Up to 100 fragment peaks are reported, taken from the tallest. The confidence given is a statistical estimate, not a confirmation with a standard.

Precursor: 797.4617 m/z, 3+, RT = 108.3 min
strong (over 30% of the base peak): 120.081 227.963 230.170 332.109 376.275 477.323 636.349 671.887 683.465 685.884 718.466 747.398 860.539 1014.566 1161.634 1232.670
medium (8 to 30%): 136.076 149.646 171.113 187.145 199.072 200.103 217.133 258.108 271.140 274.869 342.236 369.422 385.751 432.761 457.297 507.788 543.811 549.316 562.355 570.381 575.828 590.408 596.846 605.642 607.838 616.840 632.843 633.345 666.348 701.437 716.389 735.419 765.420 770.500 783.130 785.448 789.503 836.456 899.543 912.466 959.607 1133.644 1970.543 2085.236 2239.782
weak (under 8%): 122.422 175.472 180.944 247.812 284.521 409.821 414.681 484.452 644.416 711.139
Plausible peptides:
1. [TMT6plex]-LNLLSEDFAQAVAAQLTK[TMT6plex] (prob. 99%)
PTMs: a TMT 6/10/11-plex tag on the N-terminus and a TMT 6/10/11-plex tag on K18
Elemental formula: C102[13C]8H182N24[15N]2O32
Bonds covered: 15 of 17
Protein: Delta(3,5)-Delta(2,4)-dienoyl-CoA isomerase, mitochondrial (Dmel\CG9577, Q9W5W8)
Position in protein: 286-303
Neutral mass: 2389.363 Da
Residues whose order the peaks leave open: L1-N2, Q10-A11
Peak identities:
Imm-F	120.081
int AV	171.113
int AQ	200.103
tag ion	230.170
int AQA	271.140
int SED	332.109
y1	376.275
b2	457.297
y2	477.323
b3	570.381
y3	590.408
b4	683.465
y4-NH3	701.437
y4	718.466
b5	770.500
y5	789.503
y6	860.539
b6	899.543
y7	959.607
b7	1014.566
a8	1133.644
b8	1161.634
b9	1232.670

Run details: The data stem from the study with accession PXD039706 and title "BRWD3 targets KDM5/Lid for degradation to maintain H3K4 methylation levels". The origin of the sample is Drosophila melanogaster. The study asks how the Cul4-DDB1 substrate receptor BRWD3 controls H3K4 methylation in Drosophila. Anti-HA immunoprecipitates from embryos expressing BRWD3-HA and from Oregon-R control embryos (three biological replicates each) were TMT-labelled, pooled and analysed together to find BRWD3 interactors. Digestion protease: trypsin. The instrument in this experiment was Orbitrap Fusion; ions were fragmented by HCD.